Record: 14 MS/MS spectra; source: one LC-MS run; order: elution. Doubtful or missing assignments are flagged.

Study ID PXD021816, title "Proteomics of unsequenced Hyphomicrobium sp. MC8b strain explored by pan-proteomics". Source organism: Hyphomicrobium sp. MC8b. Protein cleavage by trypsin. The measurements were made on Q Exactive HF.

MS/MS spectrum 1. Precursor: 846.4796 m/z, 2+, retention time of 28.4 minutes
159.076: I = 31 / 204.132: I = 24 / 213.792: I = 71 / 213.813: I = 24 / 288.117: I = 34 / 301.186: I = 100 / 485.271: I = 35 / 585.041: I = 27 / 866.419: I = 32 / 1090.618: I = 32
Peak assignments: {"b2": 159.08, "y2": 204.13, "b3": 288.12, "y3": 301.19, "y5": 485.27, "b8": 866.42, "y10": 1090.62}
Top hit: SAELTVHQVLKPSPGK picked at isotope +1 (90%)
Mods: none
Source protein: Aminopeptidase N (SAMN04488557_4191, A0A1I7NX12)

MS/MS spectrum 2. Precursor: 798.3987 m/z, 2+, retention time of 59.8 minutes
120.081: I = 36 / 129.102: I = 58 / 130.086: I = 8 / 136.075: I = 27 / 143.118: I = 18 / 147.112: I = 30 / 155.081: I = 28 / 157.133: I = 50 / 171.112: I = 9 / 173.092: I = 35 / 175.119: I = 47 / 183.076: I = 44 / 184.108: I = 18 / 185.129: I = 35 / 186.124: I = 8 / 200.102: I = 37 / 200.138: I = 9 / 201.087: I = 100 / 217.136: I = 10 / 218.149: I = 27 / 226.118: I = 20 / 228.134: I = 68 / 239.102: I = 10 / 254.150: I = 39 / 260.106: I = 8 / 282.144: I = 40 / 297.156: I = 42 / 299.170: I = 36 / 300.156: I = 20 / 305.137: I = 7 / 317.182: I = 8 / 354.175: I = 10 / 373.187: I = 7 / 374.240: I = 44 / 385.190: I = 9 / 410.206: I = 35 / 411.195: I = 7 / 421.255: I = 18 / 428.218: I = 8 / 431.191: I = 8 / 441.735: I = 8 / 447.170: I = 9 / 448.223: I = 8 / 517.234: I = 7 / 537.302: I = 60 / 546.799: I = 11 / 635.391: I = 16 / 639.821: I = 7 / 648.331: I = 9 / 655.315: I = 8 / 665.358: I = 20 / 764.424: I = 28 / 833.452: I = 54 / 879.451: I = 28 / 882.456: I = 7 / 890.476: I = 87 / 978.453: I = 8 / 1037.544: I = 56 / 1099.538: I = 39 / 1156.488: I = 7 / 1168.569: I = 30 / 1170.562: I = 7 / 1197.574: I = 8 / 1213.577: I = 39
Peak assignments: {"Imm-F": 120.08, "y1-H2O": 129.10, "y1-NH3": 130.09, "Imm-Y": 136.08, "int AV-CO": 143.12, "y1": 147.11, "int GP": 155.08, "int AV": 171.11, "a2": 173.09, "b2-H2O": 183.08, "int AQ": 200.10, "y2-H2O": 200.14, "b2": 201.09, "y2": 218.15, "int GPA": 226.12, "int VQ": 228.13, "int QM": 260.11, "b3-H2O": 282.14, "int PAQ": 297.16, "int AVQ": 299.17, "b3": 300.16, "int GPAQ": 354.18, "int FGPA": 373.19, "y4": 374.24, "b4-H2O": 410.21, "b4": 428.22, "y5": 537.30, "y6-NH3": 648.33, "y6": 665.36, "y8": 833.45, "y9": 890.48, "y10": 1037.54, "y11": 1168.57}
Top hit: Q[Deamidated]AVQMFGPAQYGVAK (95%)
Mods: deamidation on Q1

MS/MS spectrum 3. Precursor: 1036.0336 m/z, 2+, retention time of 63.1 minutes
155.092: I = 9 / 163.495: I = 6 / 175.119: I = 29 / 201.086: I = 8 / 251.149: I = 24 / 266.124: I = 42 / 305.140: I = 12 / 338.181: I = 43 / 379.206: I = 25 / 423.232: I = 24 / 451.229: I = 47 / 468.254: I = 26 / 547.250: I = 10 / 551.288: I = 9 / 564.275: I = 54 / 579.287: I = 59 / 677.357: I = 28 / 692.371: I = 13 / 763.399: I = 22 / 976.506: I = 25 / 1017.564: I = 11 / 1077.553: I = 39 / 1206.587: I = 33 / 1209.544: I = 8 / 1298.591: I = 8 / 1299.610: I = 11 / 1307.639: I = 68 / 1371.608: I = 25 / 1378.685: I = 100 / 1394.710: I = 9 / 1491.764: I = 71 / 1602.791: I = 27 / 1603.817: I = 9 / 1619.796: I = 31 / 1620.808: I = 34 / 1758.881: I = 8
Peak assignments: {"y1": 175.12, "b2": 201.09, "int IH": 251.15, "int HQ": 266.12, "y2": 338.18, "int IHQ": 379.21, "a4": 423.23, "b4": 451.23, "y4-NH3": 547.25, "a5": 551.29, "y4": 564.28, "b5": 579.29, "y5": 677.36, "b6": 692.37, "b7": 763.40, "y8": 976.51, "y9": 1077.55, "y10": 1206.59, "y11": 1307.64, "y12": 1378.69, "y13": 1491.76, "y14-NH3": 1602.79, "b15": 1603.82}
Top hit: AEIHQLATETGLEIPEYR picked at isotope +1 (99%)
Mods: none
Source protein: RNA polymerase sigma factor RpoD (rpoD, N0BCL1)

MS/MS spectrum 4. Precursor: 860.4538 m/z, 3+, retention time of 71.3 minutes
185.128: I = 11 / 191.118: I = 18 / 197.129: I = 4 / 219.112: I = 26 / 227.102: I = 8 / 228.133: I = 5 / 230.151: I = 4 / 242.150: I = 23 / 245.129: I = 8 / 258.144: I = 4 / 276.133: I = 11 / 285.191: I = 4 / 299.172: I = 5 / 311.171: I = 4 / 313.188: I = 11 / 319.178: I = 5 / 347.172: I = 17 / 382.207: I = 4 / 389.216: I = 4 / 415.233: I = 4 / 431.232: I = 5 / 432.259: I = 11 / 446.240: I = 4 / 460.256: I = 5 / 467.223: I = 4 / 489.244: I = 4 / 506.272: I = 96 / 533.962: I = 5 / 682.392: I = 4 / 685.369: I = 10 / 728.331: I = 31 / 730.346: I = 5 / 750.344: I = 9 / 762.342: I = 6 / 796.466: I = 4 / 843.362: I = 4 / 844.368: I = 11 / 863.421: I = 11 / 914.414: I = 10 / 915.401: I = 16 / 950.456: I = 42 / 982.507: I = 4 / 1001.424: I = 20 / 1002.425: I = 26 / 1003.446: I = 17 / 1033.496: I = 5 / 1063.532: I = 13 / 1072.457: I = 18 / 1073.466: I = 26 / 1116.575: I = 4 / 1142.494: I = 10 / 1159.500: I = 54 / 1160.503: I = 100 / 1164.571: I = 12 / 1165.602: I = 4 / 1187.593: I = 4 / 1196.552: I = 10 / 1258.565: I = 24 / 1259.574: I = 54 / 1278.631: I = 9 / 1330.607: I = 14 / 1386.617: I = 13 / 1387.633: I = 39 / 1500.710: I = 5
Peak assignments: {"b2": 230.15, "y4-NH3 2+": 245.13, "int ALN": 299.17, "y8-NH3 2+": 467.22, "y4-NH3": 489.24, "y4": 506.27, "y6": 750.34, "y7": 863.42, "y8": 950.46, "y9": 1063.53, "b10": 1116.58, "y10": 1164.57, "b11": 1187.59, "y11": 1278.63}
Top hit: TKADQEKMAIALNTLSLEDPSFR picked at isotope +1 (90%)
Mods: none
Source protein: Elongation factor G (fusA, N0B7G1)

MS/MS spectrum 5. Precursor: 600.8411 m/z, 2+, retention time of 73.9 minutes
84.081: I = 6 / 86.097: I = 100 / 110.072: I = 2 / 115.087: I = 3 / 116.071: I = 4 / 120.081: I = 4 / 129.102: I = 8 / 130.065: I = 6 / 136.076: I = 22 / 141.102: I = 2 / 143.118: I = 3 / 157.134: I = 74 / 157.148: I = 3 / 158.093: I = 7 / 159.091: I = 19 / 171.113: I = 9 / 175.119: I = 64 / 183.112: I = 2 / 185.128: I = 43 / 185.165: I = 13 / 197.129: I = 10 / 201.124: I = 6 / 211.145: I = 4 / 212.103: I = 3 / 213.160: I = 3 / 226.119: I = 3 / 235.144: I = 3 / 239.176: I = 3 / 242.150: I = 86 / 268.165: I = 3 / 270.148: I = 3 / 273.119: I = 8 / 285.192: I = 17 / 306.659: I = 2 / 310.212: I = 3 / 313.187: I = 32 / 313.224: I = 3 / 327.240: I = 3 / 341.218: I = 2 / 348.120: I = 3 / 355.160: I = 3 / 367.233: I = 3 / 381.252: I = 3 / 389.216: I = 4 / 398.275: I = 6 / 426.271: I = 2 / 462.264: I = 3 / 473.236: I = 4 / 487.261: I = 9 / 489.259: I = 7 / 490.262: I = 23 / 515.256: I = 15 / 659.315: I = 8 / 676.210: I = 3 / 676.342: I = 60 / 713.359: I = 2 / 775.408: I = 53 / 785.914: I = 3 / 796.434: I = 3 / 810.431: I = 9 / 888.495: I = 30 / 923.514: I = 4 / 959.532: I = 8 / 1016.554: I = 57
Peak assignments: {"Imm-L/I": 86.10, "int LG-CO": 143.12, "a2": 157.13, "y1-NH3": 158.09, "Imm-W": 159.09, "int LG": 171.11, "y1": 175.12, "int TV-H2O": 183.11, "b2": 185.13, "int LV-CO": 185.17, "int TV": 201.12, "int LV": 213.16, "b3": 242.15, "y2-NH3": 273.12, "a4": 285.19, "b4": 313.19, "int GALV": 341.22, "y3": 389.22, "a5": 398.28, "b5": 426.27, "y4-NH3": 473.24, "y4": 490.26, "y5-NH3": 659.32, "y5": 676.34, "y6": 775.41, "y7": 888.50, "y8": 959.53, "y9": 1016.55}
Top hit: ALGALVWTVDR (99%)
Mods: none
Source protein: Sigma 54 interacting domain-containing protein (HYPDE_22778, N0B208)
Cleavage: one end was not made by the enzyme

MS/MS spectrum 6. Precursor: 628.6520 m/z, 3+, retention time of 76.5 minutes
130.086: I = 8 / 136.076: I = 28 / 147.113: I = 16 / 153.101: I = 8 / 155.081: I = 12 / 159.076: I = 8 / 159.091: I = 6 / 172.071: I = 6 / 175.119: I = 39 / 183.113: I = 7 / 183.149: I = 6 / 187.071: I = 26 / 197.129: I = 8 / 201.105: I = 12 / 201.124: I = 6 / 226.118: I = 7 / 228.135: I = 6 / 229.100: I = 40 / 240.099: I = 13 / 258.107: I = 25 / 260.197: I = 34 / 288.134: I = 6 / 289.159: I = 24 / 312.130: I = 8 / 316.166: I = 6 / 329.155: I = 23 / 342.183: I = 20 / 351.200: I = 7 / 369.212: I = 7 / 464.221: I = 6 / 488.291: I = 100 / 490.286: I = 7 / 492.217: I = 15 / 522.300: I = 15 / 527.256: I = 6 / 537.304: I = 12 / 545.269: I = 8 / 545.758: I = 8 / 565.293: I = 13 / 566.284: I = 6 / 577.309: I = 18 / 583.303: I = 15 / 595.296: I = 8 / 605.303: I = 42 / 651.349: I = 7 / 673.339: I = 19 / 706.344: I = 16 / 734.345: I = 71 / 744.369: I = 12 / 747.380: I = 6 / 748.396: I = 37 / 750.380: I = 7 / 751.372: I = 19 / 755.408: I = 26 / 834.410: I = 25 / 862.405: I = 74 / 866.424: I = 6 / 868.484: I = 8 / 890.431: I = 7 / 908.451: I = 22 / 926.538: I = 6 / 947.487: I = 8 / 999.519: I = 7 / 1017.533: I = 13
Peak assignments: {"y1-NH3": 130.09, "Imm-Y": 136.08, "y1": 147.11, "int GT": 159.08, "int PM-CO": 201.11, "int PM": 229.10, "int EQ-H2O": 240.10, "int EQ": 258.11, "y2": 260.20, "b3-NH3": 312.13, "b3": 329.16, "int PML": 342.18, "a4": 464.22, "y4": 488.29, "b4": 492.22, "a5": 577.31, "b5": 605.30, "b6": 734.35, "y6": 750.38, "y7-NH3": 834.41, "b7": 862.41, "y8-H2O": 890.43, "y8": 908.45}
Top hit: DGRYIEQIGTFDPMLK picked at isotope +1 (99%)
Mods: none

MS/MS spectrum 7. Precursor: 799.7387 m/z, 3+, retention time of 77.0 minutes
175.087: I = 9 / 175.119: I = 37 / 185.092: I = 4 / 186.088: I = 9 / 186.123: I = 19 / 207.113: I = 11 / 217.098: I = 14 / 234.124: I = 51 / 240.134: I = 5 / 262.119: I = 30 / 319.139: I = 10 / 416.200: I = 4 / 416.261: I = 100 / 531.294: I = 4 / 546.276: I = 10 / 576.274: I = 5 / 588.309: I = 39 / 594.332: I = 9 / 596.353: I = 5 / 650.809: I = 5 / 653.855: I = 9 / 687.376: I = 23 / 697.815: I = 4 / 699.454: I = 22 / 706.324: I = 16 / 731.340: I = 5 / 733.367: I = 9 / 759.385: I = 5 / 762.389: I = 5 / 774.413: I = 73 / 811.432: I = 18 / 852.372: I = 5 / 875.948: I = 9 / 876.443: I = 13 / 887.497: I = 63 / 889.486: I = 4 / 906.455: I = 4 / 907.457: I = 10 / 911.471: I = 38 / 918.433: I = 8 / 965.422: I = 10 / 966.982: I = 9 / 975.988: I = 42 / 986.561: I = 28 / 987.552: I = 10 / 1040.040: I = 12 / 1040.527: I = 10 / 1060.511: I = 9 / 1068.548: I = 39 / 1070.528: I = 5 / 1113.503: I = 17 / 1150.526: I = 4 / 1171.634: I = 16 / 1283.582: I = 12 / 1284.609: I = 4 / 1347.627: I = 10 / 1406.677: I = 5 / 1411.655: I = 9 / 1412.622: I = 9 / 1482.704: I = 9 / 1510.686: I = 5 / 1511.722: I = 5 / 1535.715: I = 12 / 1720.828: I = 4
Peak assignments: {"y1": 175.12, "int GQ": 186.09, "int GK": 186.12, "a2": 234.12, "b2": 262.12, "b3": 319.14, "y4": 416.26, "y5": 531.29, "b5": 576.27, "y6": 588.31, "y7": 687.38, "b13-NH3 2+": 697.82, "b13 2+": 706.32, "y8": 774.41, "y16 2+": 811.43, "y17 2+": 875.95, "y17 2+ M+1": 876.44, "y9": 887.50, "y18 2+": 911.47, "y19-H2O 2+": 966.98, "y19 2+": 975.99, "y10": 986.56, "y20 2+": 1040.04, "y21 2+": 1068.55, "b10": 1113.50, "y12": 1171.63, "b12": 1283.58, "b13": 1411.66, "b14": 1510.69}
Top hit: NFGKEAEVSEIGQVLSVGDGIAR plus a sodium ion in place of a proton (+21.982 Da), site not determined (90%)
Source protein: ATP synthase subunit alpha (atpA, N0BI75)

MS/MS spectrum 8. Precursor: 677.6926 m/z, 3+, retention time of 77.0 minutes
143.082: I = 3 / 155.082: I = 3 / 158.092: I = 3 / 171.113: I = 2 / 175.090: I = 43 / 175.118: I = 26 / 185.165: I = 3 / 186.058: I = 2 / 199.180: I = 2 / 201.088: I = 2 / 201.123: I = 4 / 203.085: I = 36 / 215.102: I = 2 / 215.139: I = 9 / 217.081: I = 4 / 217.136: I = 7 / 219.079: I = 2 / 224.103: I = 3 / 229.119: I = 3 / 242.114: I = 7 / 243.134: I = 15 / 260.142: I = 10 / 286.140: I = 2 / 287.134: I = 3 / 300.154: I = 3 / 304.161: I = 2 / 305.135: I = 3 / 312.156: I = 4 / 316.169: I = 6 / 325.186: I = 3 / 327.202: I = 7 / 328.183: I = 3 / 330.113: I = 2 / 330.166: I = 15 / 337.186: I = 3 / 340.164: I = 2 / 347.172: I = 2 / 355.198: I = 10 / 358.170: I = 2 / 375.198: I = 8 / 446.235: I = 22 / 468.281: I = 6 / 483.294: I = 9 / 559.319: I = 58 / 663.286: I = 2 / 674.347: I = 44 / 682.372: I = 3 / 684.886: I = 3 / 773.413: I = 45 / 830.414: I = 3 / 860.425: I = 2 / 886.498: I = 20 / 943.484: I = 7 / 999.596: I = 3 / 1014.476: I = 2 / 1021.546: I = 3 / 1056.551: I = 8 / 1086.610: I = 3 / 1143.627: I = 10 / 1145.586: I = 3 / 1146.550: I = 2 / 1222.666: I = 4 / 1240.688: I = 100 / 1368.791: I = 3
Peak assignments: no ion series assigned
Top hit: unknown

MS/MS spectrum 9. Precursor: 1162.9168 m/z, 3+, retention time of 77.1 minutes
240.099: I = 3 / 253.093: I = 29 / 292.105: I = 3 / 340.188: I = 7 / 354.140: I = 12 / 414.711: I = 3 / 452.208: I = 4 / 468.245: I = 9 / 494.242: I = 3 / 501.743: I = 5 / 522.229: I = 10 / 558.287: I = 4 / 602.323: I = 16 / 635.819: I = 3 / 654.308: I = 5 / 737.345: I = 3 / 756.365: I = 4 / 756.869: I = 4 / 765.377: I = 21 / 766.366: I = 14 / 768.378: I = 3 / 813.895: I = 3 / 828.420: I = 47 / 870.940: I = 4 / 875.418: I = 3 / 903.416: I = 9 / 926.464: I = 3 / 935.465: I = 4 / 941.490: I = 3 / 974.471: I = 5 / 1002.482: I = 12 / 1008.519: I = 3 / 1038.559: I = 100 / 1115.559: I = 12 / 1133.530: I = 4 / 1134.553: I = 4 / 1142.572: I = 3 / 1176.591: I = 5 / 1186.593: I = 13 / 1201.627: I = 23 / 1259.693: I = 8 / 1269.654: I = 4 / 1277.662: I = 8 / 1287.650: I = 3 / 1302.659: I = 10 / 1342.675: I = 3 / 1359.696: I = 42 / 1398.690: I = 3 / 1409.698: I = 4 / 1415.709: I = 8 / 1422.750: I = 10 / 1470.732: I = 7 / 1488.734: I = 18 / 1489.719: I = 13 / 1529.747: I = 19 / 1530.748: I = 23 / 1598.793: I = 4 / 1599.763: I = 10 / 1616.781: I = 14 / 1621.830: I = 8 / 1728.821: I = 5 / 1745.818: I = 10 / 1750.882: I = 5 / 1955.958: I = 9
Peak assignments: {"b2": 253.09, "int PLE": 340.19, "b3": 354.14, "y7 2+": 414.71, "b8 2+": 452.21, "int PLEQ": 468.25, "b9 2+": 501.74, "b5": 522.23, "b10 2+": 558.29, "y5": 602.32, "int PLEQEG": 654.31, "b14-H2O 2+": 756.37, "b14-NH3 2+": 756.87, "b14 2+": 765.38, "b7": 766.37, "b15 2+": 813.90, "y7": 828.42, "a8": 875.42, "b8": 903.42, "b17-NH3 2+": 926.46, "y8": 941.49, "b9": 1002.48, "y9": 1038.56, "b10": 1115.56, "b21-H2O 2+": 1133.53, "b21 2+": 1142.57, "y21-H2O 2+": 1176.59, "b11": 1186.59, "y10": 1201.63, "b12-H2O": 1269.65, "b12": 1287.65, "y11": 1302.66, "y12-NH3": 1342.68, "y12": 1359.70, "b13-NH3": 1398.69, "b13": 1415.71, "y13-H2O": 1470.73, "y13": 1488.73, "b14": 1529.75, "b14 M+1": 1530.75, "y14-H2O": 1598.79, "y14-NH3": 1599.76, "y14": 1616.78, "y15-NH3": 1728.82, "y15": 1745.82, "y17": 1955.96}
Top hit: HDTPAPFHVLATQNPLEQEGTYPLPEAQLDR picked at isotope +2 (99%)
Mods: none

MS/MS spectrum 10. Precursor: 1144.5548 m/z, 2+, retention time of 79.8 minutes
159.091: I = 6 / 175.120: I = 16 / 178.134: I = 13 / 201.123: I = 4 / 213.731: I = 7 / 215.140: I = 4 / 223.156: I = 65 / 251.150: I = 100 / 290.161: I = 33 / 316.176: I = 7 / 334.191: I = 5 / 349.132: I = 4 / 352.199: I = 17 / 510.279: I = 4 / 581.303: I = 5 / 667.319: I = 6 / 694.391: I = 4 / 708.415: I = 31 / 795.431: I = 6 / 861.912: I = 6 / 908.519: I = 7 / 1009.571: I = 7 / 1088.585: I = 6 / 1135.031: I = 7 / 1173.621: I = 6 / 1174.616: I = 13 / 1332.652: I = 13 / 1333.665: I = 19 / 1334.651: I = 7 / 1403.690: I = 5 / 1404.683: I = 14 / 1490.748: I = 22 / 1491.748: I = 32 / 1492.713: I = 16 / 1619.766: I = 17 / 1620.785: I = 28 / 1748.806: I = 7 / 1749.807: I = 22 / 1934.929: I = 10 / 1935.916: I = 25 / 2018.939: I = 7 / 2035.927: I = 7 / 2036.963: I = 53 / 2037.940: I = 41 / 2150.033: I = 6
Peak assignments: {"Imm-W": 159.09, "y1": 175.12, "int LT": 215.14, "a2": 223.16, "b2": 251.15, "b3-H2O": 334.19, "b3": 352.20, "y5": 581.30, "b5": 667.32, "y6": 694.39, "y7": 795.43, "y8": 908.52, "y9": 1009.57, "parent-NH3 2+": 1135.03, "y11": 1332.65, "y11 M+1": 1333.67, "y12": 1403.69, "y12 M+1": 1404.68, "y13": 1490.75, "y13 M+1": 1491.75, "y14": 1619.77, "y15": 1748.81, "y15 M+1": 1749.81, "y16": 1934.93, "y17-NH3": 2018.94, "y17": 2035.93}
Top hit: HLTWEESAC[Carbamidomethyl]YTLTLATAYR picked at isotope +2 (99%)
Mods: carbamidomethylation on C9

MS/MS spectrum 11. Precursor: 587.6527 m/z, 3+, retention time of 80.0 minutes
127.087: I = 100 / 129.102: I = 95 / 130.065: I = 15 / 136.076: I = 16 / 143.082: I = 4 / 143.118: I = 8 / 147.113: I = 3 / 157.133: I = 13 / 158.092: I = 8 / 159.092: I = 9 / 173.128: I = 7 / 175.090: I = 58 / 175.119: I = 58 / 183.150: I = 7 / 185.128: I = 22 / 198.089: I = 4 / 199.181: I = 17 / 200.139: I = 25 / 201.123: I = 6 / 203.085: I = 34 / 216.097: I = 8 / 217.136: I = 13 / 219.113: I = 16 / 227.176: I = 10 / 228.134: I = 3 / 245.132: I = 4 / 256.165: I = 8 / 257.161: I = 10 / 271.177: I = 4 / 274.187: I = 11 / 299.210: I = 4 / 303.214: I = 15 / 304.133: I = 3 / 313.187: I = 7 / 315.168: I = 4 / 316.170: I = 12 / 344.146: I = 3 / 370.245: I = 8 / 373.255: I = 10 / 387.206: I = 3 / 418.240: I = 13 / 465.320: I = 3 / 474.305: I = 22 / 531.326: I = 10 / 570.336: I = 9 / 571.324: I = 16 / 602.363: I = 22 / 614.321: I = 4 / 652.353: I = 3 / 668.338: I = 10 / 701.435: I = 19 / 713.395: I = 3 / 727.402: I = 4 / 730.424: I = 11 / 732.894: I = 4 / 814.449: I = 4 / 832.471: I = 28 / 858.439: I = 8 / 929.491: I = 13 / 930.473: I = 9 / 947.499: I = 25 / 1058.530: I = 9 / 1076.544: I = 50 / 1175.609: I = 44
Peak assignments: {"int LA-CO": 157.13, "y1-NH3": 158.09, "int TV-CO": 173.13, "a2": 175.09, "y1": 175.12, "int LA": 185.13, "int NT-H2O": 198.09, "int GK[Methyl]": 200.14, "int TV": 201.12, "b2": 203.09, "int NT": 216.10, "int ML-CO": 217.14, "int LN": 228.13, "int ML": 245.13, "y2-NH3": 257.16, "int AGK[Methyl]": 271.18, "y2": 274.19, "int GK[Methyl]V": 299.21, "int NTV": 315.17, "b3": 316.17, "int VED": 344.15, "int AGK[Methyl]V": 370.25, "y3": 373.26, "b4": 387.21, "y4": 474.31, "y5-H2O": 570.34, "y5-NH3": 571.32, "y6": 701.44, "b8": 814.45, "y7": 832.47, "y8-NH3": 930.47, "y8": 947.50, "y9-H2O": 1058.53, "y9": 1076.54, "y10": 1175.61}
Top hit: AMLAGK[Methyl]VEDMLNTVVR (50%); or AMIAGK[Methyl]VEDMLNTVVR (30%)
The I/L forms fit the peaks equally well.

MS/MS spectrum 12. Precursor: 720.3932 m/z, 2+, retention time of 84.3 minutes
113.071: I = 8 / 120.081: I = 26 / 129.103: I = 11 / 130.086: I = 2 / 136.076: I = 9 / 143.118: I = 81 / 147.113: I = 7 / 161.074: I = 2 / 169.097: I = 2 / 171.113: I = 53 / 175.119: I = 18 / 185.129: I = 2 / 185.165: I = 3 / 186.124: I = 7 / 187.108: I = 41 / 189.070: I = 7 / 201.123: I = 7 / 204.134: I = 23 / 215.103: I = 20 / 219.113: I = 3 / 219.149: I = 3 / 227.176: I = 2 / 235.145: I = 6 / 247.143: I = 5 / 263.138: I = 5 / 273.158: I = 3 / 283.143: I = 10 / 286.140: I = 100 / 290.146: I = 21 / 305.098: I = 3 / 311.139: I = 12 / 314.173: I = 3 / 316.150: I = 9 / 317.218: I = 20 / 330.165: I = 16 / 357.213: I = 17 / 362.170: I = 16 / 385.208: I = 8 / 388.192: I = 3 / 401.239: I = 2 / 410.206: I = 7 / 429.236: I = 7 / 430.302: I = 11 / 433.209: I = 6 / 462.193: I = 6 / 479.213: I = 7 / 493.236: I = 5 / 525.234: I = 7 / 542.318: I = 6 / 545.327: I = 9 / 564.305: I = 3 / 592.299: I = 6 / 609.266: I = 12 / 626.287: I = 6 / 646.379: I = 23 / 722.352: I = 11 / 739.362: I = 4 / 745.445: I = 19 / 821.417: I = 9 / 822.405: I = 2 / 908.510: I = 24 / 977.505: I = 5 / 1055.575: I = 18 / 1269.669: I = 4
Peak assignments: no ion series assigned
Top hit: no confident match

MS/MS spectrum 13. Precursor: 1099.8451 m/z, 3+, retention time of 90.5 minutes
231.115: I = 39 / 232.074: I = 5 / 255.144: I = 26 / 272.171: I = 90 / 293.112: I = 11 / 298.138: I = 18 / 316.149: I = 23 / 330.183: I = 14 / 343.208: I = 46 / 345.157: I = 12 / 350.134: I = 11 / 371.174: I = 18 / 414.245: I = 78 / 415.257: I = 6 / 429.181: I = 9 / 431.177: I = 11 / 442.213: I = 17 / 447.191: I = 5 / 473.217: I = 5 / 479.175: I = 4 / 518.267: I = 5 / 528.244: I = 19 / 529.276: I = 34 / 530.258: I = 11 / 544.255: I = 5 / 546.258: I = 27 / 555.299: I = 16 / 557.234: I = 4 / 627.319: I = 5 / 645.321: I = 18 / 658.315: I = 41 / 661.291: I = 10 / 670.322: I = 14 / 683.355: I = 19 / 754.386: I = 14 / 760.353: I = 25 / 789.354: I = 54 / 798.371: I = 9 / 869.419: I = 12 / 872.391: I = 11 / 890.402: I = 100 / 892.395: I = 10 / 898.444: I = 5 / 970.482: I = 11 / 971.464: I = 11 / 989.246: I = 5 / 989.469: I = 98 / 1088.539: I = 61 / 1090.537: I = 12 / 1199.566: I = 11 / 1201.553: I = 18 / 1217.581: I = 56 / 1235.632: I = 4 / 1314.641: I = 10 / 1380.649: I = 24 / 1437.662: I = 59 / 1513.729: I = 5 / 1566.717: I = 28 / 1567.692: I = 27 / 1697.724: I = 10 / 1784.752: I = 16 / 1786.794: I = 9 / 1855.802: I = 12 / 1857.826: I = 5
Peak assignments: {"b2": 231.12, "int C[Carbamidomethyl]A": 232.07, "y2-NH3": 255.14, "y2": 272.17, "int YE": 293.11, "int VSE-H2O": 298.14, "int VSE": 316.15, "b3": 330.18, "y3": 343.21, "int IC[Carbamidomethyl]A": 345.16, "int EGY": 350.13, "int PIC[Carbamidomethyl]": 371.17, "y4": 414.25, "int PIC[Carbamidomethyl]A": 442.21, "int MVSE": 447.19, "int EGYE": 479.18, "b5-H2O": 528.24, "y5": 529.28, "b5": 546.26, "y6": 658.32, "y7": 789.35, "y8-H2O": 872.39, "y8": 890.40, "y9-H2O": 971.46, "y9": 989.47, "y10": 1088.54, "y11-H2O": 1199.57, "y11": 1217.58, "y12": 1380.65, "y13": 1437.66, "y14": 1566.72}
Top hit: VMVSEIDPIC[Carbamidomethyl]ALQ[Deamidated]AAMEGYEVVTMEDAAPR picked at isotope +1 (65%); or VMVSEIDPIC[Carbamidomethyl]ALQAAMEGYEVVTMEDAAPR picked at isotope +2 (20%)
The 1 Da shift has two readings: isotope or deamidation.

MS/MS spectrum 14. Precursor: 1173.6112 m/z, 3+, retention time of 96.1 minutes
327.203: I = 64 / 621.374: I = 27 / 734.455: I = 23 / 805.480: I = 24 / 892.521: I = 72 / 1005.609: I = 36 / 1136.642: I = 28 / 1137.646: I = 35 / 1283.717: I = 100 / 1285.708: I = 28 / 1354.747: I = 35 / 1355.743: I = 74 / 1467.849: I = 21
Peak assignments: {"b3": 327.20, "y5": 621.37, "y6": 734.46, "y7": 805.48, "y8": 892.52, "y9": 1005.61, "y10": 1136.64, "y10 M+1": 1137.65, "y11": 1283.72, "y12": 1354.75, "y12 M+1": 1355.74, "y13": 1467.85}
Top hit: VQVMTADGVVAHVAGASEAQELAFMLSALVAYLR picked at isotope +1 (85%)
Mods: none
Source protein: Heterodimeric methylmalonyl-CoA mutase small subunit (SAMN04488557_0729, A0A1I7MXZ7)